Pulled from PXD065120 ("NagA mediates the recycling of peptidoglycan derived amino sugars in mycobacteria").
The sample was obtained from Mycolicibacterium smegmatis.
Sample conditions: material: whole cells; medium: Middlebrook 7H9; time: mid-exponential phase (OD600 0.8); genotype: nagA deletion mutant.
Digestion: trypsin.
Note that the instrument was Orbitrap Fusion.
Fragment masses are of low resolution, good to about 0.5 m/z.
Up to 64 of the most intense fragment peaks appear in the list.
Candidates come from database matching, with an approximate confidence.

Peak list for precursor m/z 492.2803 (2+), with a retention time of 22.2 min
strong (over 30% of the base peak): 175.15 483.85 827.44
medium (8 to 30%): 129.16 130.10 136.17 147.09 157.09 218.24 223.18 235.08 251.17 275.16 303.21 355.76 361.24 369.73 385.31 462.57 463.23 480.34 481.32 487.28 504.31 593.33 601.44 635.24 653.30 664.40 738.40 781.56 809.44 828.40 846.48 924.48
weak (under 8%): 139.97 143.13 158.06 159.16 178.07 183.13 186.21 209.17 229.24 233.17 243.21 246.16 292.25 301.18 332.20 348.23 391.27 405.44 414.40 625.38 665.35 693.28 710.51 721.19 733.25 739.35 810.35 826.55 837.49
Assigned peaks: y1 +R 175.15 | y2 +A 246.16 | y4 +PH 480.34 | y5 +L 593.33 | y6 +A 664.40 | y7 +Y 827.44 | y7 2+ 414.40 | b3 +RYA 391.27 | b4 +L 504.31 | b5 +P 601.44 | b6 +H 738.40 | b6 2+ 369.73 | b7 +A 809.44 | y1-H2O 157.09 | y2-NH3 229.24 | y4-NH3 463.23 | b2-NH3 303.21 | b4-NH3 487.28 | a1 129.16 | a2 292.25 | a6 710.51 | Y immonium 136.17 | y6 isotope 665.35 | b6 isotope 739.35 | y7 isotope 828.40
Potential peptides:
  RYALPHAR (prob. 99%)
Mods: none | Theoretical neutral mass: 982.5461 Da | Cleavages seen: 7 of 7 | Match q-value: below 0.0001 | Protein's organism: Mycolicibacterium smegmatis